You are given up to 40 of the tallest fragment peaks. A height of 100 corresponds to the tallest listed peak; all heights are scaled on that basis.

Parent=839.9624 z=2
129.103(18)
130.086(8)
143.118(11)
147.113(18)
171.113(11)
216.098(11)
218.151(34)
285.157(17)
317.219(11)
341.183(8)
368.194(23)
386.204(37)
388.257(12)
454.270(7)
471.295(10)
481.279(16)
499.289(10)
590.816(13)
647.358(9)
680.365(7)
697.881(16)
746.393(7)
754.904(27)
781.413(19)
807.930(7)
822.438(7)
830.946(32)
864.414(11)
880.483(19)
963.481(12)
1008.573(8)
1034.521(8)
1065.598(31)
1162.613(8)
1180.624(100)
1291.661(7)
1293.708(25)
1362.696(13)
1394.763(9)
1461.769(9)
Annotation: 147.113 -> y1, 218.151 -> y2, 317.219 -> y3, 388.257 -> y4, 680.365 -> y6, 781.413 -> y7, 880.483 -> y8, 1008.573 -> y9, 1065.598 -> y10, 1180.624 -> y11, 590.816 -> y11^2+, 1293.708 -> y12, 647.358 -> y12^2+, 1394.763 -> y13, 697.881 -> y13^2+, 754.904 -> y14^2+, 171.113 -> b2, 285.157 -> b3, 386.204 -> b4, 499.289 -> b5, 1162.613 -> b11, 1291.661 -> b12, 1362.696 -> b13, 1461.769 -> b14, 129.103 -> y1-H2O, 130.086 -> y1-NH3, 746.393 -> y14-NH3^2+, 368.194 -> b4-H2O, 481.279 -> b5-H2O, 143.118 -> a2, 471.295 -> a5, 830.946 -> p-H2O^2+, 216.098 -> int. NT
Suggested sequence: GLNTLN(deam)GKVTYEAVAK
Est. probability: 0.85
Alternative assignments: GLNTIN(deam)GKVTYEAVAK [0.10]
I/L variants: identical fragment masses.
Formula: C74H123N19O25
Calculated monoisotopic mass: 1677.8938 Da
Backbone bonds with an ion: 14 of 15
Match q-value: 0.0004
Protein's organism: Methanococcus maripaludis
Precursor neutral mass: 1677.910 Da

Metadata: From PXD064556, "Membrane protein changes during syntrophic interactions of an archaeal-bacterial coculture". The study's record names Nitratidesulfovibrio vulgaris str. Hildenborough and Methanococcus maripaludis S2. Sample details: treatment: monoculture; material: whole cells; medium: CCMA medium, anaerobic, 37 °C; time: stationary phase. Peptides were produced with trypsin as the protease. Acquired on Orbitrap Exploris 480 with HCD.